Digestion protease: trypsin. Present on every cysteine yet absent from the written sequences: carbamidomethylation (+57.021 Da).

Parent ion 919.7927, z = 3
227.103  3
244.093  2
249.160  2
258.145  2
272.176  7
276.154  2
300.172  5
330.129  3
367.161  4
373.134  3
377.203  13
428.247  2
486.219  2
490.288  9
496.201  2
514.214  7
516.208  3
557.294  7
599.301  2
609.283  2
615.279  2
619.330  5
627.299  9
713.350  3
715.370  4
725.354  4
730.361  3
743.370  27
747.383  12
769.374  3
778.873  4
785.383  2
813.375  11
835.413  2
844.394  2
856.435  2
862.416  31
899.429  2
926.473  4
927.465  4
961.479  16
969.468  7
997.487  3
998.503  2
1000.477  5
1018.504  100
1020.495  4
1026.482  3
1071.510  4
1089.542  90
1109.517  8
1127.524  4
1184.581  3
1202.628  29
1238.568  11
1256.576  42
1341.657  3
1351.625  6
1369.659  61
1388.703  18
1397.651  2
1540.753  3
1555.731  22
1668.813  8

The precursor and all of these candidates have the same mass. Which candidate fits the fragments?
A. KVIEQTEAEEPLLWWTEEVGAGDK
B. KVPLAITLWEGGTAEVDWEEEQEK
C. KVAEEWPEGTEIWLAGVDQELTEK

C; KVAEEWPEGTEIWLAGVDQELTEK. Matched b and y fragment ions: 1 for A, 1 for B and 21 for C.

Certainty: high
Identified fragments: 276.154 [y2]; 377.203 [y3]; 490.288 [y4]; 619.330 [y5]; 747.383 [y6]; 862.416 [y7]; 961.479 [y8]; 1018.504 [y9]; 1089.542 [y10]; 1202.628 [y11]; 1388.703 [y12]; 428.247 [b4]; 557.294 [b5]; 743.370 [b6]; 969.468 [b8]; 1026.482 [b9]; 1127.524 [b10]; 1256.576 [b11]; 1369.659 [b12]; 1555.731 [b13]; 1668.813 [b14]; 258.145 [y2-18]; 730.361 [y6-17]; 844.394 [y7-18]; 1000.477 [y9-18]; 1071.510 [y10-18]; 725.354 [b6-18]; 1109.517 [b10-18]; 1238.568 [b11-18]; 769.374 [b13-18(2+)]; 997.487 [b18-17(2+)]; 1341.657 [a12]; 227.103 [internal PE]; 244.093 [internal DQ]; 272.176 [internal IW-28]; 300.172 [internal IW]; 330.129 [internal AEE]; 373.134 [internal DQE]; 486.219 [internal DQEL]; 514.214 [internal PEGTE]; 516.208 [internal AEEW]; 627.299 [internal PEGTEI]